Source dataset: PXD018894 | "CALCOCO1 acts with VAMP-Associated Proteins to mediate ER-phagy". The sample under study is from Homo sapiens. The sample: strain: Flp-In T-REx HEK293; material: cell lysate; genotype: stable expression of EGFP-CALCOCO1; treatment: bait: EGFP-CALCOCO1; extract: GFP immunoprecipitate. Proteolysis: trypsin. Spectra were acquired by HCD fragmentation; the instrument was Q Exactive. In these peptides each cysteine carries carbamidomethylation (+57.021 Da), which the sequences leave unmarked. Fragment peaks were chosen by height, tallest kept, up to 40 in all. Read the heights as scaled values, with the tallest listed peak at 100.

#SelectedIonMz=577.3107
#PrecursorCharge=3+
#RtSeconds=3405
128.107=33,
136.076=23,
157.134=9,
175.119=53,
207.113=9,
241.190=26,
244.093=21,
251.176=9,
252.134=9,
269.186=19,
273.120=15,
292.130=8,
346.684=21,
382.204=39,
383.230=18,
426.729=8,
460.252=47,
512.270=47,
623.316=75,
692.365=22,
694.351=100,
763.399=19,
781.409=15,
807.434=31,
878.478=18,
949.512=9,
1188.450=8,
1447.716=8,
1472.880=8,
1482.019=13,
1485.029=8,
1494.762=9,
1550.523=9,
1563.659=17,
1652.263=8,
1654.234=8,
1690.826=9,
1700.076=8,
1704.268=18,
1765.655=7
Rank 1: [Acetyl]-IINEPTAAAIAYGLDR (0.85); alternatively none of these (0.15)
Modified residues: acetylation on the N-terminus
Chemical formula: C77H124N20O25
Theoretical neutral mass: 1728.9046 Da
Mass error: +3.2 ppm
Matched intensity: 72%
Backbone bonds with an ion: 10 of 15
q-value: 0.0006
Residues the ladder does not order: I1-I2, P5-A7, G13-D15
Assigned peaks: 694.351 -> y6 | 623.316 -> y5 | 175.119 -> y1 | 460.252 -> y4 | 512.270 -> b4 | 128.107 -> a1 | 807.434 -> y7 | 241.190 -> a2 | 136.076 -> immonium Y | 692.365 -> b6-H2O | 244.093 -> internal-NE | 269.186 -> b2 | 763.399 -> b7-H2O | 383.230 -> b3 | 878.478 -> y8 | 781.409 -> b7 | 273.120 -> y2-NH3 | 949.512 -> y9 | 251.176 -> b2-H2O | 292.130 -> internal-AYG